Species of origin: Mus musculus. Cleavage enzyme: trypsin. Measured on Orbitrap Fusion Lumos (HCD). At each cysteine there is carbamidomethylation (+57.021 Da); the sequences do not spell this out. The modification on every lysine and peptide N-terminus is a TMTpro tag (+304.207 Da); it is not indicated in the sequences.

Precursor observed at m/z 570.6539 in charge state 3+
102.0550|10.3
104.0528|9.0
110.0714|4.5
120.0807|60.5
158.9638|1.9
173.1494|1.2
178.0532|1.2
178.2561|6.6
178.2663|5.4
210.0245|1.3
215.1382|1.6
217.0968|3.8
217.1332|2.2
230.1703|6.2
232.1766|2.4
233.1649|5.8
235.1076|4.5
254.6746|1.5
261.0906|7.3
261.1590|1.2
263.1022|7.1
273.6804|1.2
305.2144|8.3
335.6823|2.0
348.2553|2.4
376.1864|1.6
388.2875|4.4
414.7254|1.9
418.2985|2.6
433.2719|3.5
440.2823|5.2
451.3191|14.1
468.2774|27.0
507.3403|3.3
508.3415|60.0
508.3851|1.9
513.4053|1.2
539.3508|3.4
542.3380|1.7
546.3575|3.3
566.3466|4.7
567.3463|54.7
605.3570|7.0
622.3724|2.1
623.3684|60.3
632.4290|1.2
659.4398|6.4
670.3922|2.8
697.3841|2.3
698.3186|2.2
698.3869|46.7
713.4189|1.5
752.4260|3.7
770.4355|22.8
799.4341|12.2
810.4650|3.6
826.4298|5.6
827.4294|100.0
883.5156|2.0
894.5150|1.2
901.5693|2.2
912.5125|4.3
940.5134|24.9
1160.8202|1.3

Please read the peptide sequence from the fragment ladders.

The precursor is at m/z 570.6539, its charge is 3+, and its neutral mass is 1708.940 Da.

y series, reading in from the C-terminus, initial value water plus a proton (19.018):
y1 451.3191: +432.3013 = K(+304.21)
y2 508.3415: +57.0224 = G
y3 623.3684: +115.0269 = D
y4 770.4355: +147.0671 = F
y5 883.5156: +113.0801 = L/I
From the last y ion up to MH+: 826.43 = a stretch that the mass alone does not identify

b ions: N-terminus first, starting mass one proton (1.007):
b1 468.2774: +467.2701 = Y with the terminal +304.21
b2 567.3463: +99.0689 = V
b3 698.3869: +131.0406 = M
b4 827.4294: +129.0425 = E
b5 940.5134: +113.0840 = L/I

The match is YVMELFDGK (calculated mass 1708.936 Da). The ladders do not distinguish L from I.

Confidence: near certain, 99%
Labelled peaks: 451.3191 (y1); 508.3415 (y2); 254.6746 (y2^2); 623.3684 (y3); 770.4355 (y4); 883.5156 (y5); 468.2774 (b1); 567.3463 (b2); 698.3869 (b3); 827.4294 (b4); 940.5134 (b5); 605.3570 (y3-H2O); 752.4260 (y4-H2O); 440.2823 (a1); 539.3508 (a2); 670.3922 (a3); 799.4341 (a4); 912.5125 (a5); 233.1649 (LF-CO internal); 235.1076 (FD-CO internal); 261.0906 (ME internal); 261.1590 (LF internal); 263.1022 (FD internal); 376.1864 (LFD internal); 102.0550 (imm. E); 104.0528 (imm. M); 120.0807 (imm. F); 305.2144 (intact tag)